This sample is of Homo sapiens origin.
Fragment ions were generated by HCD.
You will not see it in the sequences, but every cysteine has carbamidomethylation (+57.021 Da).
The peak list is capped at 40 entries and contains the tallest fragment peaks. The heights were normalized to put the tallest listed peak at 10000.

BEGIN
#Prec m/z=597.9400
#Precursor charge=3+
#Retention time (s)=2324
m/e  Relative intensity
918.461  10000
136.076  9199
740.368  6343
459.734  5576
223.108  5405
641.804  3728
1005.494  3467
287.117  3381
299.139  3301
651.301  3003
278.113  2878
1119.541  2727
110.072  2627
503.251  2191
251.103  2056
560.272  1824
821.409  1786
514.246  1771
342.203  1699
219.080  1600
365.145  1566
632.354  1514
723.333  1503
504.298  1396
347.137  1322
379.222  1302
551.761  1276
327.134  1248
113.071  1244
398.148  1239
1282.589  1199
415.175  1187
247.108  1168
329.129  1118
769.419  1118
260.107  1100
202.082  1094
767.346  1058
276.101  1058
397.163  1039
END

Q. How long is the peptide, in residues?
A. Its length is 16 residues.

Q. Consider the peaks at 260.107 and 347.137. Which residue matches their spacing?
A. Peak-to-peak difference 87.030; matches serine (S), residue mass 87.032.

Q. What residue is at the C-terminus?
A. Methionine, M.

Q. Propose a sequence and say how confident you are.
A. AGMSYYNSPGLHVQHM (good, 90%)

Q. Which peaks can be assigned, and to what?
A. 287.117 -> y(2), 415.175 -> y(3), 514.246 -> y(4), 651.301 -> y(5), 821.409 -> y(7), 918.461 -> y(8), 459.734 -> y(8)^2, 1005.494 -> y(9), 503.251 -> y(9)^2, 1119.541 -> y(10), 560.272 -> y(10)^2, 1282.589 -> y(11), 641.804 -> y(11)^2, 723.333 -> y(12)^2, 260.107 -> b(3), 347.137 -> b(4), 397.163 -> y(3)-H2O, 398.148 -> y(3)-NH3, 551.761 -> y(10)-NH3^2, 329.129 -> b(4)-H2O, 202.082 -> int NS, 219.080 -> int MS, 223.108 -> int SY-CO, 251.103 -> int SY, 276.101 -> int GMS, 278.113 -> int YN, 299.139 -> int YY-CO, 327.134 -> int YY, 365.145 -> int YNS, 632.354 -> int PGLHVQ, 110.072 -> imm. H, 136.076 -> imm. Y

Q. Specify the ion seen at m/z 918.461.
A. m/z 918.461 is due to y(8), that is, the last 8 residues (PGLHVQHM), charge 1+.